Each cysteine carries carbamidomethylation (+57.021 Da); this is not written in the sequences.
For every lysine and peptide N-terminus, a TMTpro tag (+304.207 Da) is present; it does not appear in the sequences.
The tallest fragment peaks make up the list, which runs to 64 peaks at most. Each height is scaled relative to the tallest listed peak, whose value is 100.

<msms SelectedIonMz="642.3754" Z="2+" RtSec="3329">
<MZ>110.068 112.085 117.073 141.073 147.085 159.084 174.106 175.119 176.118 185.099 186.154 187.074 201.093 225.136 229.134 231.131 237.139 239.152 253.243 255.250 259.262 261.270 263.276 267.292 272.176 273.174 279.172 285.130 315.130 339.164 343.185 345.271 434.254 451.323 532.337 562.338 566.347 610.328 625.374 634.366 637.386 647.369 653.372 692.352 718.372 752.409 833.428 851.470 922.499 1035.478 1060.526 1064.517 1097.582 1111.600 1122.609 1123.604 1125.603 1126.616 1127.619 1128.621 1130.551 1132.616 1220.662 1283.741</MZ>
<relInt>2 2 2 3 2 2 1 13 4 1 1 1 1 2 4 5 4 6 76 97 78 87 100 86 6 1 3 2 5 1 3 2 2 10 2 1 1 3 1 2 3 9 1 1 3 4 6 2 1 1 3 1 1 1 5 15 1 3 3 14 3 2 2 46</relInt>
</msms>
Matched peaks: [(451.323, "y1"), (532.337, "b3"), (566.347, "y2"), (637.386, "y3"), (647.369, "b4"), (752.409, "y4"), (833.428, "b6"), (851.470, "y5"), (922.499, "y6"), (1283.741, "p")]
Rank 1: GAVDADK
Confidence in the match: 80%
Precursor neutral mass: 1282.736 Da

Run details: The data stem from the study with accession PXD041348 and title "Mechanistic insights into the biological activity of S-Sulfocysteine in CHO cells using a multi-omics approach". The sample was sourced from Cricetulus griseus. The study examines how S-sulfocysteine, a cysteine derivative used in feeds, is taken up and metabolized by antibody-producing CHO-K1 GS cells during a fed-batch process. Cells fed cysteine or S-sulfocysteine were sampled over culture days for metabolomics and TMT-based proteomics. These runs are high-pH fractions of one TMT-multiplexed day-10 proteome sample. Sample details: run type: fraction series; strain: CHO-K1 GS; material: cells; extract: tryptic peptides, high pH reversed-phase fraction; fraction: fraction 1. Protein cleavage by trypsin. The spectra were recorded on timsTOF Pro.